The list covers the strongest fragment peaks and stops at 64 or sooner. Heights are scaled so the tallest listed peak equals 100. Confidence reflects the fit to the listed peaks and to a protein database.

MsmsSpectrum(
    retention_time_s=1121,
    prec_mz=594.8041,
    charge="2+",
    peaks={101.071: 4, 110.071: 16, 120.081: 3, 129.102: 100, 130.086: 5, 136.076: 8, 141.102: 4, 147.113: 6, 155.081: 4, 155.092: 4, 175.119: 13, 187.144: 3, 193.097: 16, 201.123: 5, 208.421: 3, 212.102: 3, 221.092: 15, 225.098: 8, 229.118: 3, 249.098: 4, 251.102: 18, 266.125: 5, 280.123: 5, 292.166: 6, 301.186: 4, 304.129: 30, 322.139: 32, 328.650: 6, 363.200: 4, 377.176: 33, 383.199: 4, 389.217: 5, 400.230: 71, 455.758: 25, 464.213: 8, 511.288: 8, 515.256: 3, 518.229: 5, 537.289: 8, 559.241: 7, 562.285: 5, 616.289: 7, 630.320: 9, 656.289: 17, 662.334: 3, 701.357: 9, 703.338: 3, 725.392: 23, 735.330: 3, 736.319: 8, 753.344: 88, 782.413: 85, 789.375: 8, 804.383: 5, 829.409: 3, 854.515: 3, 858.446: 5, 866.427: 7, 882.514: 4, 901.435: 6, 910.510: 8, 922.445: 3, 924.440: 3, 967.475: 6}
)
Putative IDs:
1. DYKGPLDPQR - almost certain, 99%
Mods: none
Elemental formula: C52H81N15O17
Precursor error: +0.1 ppm
Matched intensity: 35%
Bond coverage: 7 of 9
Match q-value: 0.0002
Protein: Myomesin-3 (MYOM3, Q5VTT5)
Position in protein: 935-944
Residues whose order the peaks leave open: P5-L6, P8-Q9
Fragment ions: {"175.119": "y1", "400.230": "y3", "515.256": "y4", "725.392": "y6", "363.200": "y6(2+)", "782.413": "y7", "910.510": "y8", "455.758": "y8(2+)", "537.289": "y9(2+)", "464.213": "b4", "789.375": "b7", "383.199": "y3-NH3", "251.102": "a2", "101.071": "Imm-Q", "136.076": "Imm-Y"}

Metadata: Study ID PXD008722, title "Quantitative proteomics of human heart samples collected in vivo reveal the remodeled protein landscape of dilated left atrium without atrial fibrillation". Source organism: Homo sapiens. Experimental condition: material: right atrium biopsy; clinical group: mitral valve regurgitation; fraction: 10. Proteolysis was carried out with trypsin. Instrument used: Q Exactive. Fragmentation used: HCD.